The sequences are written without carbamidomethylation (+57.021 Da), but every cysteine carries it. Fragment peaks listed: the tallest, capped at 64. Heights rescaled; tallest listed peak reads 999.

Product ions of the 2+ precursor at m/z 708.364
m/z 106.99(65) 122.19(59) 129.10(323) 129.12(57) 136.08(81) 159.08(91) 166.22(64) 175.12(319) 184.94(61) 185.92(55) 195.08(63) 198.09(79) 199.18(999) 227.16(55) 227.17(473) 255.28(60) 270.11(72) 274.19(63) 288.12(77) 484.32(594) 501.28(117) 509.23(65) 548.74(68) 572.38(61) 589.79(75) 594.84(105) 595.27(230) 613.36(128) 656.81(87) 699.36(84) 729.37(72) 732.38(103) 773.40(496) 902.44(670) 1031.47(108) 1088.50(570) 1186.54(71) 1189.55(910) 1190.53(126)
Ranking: {"LLTGEECEPVLR": "secure"}
Mods: only the fixed ones
Molecular formula: C60H102N16O21S
From protein: Sulfur carrier protein ThiS adenylyltransferase (thiF, O31619)
Measured neutral mass: 1414.713 Da
What each peak is: 175.12: y1, 484.32: y4, 613.36: y5, 773.40: y6, 902.44: y7, 1031.47: y8, 1088.50: y9, 1189.55: y10, 595.27: y10^2+, 227.17: b2, 199.18: a2, 699.36: precursor-H2O^2+, 159.08: int(TG), 270.11: int(TGE-H2O), 288.12: int(TGE)

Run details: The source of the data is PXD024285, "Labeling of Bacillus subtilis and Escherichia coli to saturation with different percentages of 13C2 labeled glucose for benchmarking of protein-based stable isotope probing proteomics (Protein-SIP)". Species listed for the study: Escherichia coli and Bacillus subtilis subsp. subtilis 6051-HGW. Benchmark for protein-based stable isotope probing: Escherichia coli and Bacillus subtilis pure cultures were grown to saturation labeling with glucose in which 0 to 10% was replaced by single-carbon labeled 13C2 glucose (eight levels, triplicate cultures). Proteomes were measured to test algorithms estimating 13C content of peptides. The sample: strain: ATCC 6051; material: cells; medium: Bacillus minimal medium with glucose; treatment: glucose-2-13C labeling; dose: 0% 13C2 glucose (natural abundance). The protease here was trypsin. Spectra from Q Exactive Plus, fragmentation method HCD.